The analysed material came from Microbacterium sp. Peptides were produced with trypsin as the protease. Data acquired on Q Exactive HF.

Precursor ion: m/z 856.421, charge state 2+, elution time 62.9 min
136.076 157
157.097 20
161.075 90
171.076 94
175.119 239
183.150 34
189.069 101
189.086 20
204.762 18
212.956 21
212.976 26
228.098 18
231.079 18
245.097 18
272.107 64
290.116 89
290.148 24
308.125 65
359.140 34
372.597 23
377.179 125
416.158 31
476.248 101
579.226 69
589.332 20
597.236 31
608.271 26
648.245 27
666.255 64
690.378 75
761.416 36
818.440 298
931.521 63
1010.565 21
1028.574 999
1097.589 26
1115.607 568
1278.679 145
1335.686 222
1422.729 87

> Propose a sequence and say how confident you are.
{"GMTSGYSPIGATIVSDR": "secure, 99%"}

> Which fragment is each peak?
y10 1028.574; y11 1115.607; y8 818.440; y1 175.119; Imm-Y 136.076; y12 1278.679; y3 377.179; b2 189.069; y4 476.248; int(TS-H2O) 171.076; a2 161.075; b3 290.116; y14 1422.729; y6 690.378; b6-H2O 579.226; int(SGY) 308.125; b7-H2O 666.255; b3-H2O 272.107; y9 931.521; y7 761.416; b4-H2O 359.140; b5-H2O 416.158; b6 597.236; y11-H2O 1097.589; y2 290.148; y10-H2O 1010.565; y5 589.332; int(TS) 189.086